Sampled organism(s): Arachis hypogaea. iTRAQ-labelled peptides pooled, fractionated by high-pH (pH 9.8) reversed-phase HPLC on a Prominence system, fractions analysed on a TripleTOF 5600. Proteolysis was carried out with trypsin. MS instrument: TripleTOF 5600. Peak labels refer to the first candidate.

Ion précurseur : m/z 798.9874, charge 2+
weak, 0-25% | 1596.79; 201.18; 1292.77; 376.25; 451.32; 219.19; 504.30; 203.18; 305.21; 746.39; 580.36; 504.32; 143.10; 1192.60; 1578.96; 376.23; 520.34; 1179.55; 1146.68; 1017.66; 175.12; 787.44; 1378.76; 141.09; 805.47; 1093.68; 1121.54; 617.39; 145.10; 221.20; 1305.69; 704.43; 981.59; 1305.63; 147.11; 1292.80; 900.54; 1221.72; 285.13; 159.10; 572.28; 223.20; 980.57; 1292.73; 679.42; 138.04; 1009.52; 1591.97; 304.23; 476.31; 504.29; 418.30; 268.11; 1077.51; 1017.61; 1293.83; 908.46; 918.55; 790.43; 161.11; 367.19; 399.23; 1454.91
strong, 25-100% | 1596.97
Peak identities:
y1+	451.32
y2+	580.36
y3+	679.42
y7+	1093.68
y8+	1221.72
b1+	376.25
b2+	504.30
b3+	617.39
b4+	704.43
b5+	805.47
b6+	918.55
b7+	1017.61
b8+	1146.68
b6-H2O+	900.54
a2+	476.31
p+	1596.97
cleaved tag	305.21
Plausible peptides:
1. (+304.21)-AQISTLVEK(+304.21) (99%)
PTMs: an iTRAQ 8-plex tag on the N-terminus and an iTRAQ 8-plex tag on K9; Bond coverage: 8 of 8; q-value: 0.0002; From protein: Clp R domain-containing protein (Ahy_A08g041178, A0A445C1V2); Species: Arachis hypogaea; Order taken from the database: none